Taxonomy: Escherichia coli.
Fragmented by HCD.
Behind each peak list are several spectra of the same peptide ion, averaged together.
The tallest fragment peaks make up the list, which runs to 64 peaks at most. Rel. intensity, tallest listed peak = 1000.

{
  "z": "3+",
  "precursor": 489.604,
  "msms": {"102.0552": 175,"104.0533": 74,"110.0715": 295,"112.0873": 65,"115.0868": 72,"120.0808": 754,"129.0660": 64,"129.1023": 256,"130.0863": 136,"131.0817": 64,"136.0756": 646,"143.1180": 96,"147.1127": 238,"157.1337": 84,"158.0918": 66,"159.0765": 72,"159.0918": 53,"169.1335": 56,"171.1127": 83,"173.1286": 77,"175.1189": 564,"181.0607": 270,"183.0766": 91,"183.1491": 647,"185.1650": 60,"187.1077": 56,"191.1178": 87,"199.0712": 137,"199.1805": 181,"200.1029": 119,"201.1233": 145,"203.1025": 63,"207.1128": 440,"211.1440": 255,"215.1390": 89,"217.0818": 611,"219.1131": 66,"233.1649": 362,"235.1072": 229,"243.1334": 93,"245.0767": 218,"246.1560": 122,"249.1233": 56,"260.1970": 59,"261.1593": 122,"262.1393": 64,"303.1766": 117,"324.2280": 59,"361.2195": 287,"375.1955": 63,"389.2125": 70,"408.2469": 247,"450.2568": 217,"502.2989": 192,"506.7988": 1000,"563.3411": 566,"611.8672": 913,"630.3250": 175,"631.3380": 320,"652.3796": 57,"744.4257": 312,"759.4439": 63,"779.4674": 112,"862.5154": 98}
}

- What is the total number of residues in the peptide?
  The peptide is 13 residues long.

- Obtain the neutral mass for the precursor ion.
  The value is 1465.790 Da, the product of (m/z − 1.00728) and 3.

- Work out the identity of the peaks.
  y1 (175.1189), y3 (361.2195), y6 (630.3250), y8(2+) (450.2568), y9(2+) (506.7988), y10(2+) (563.3411), y11(2+) (611.8672), y11(3+) (408.2469), b2 (245.0767), y1-17 (158.0918), a2 (217.0818), internal PIL (324.2280), E immonium (102.0552), R-17 immonium (112.0873)

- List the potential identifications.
  DEPILLRPGDSVR [0.99]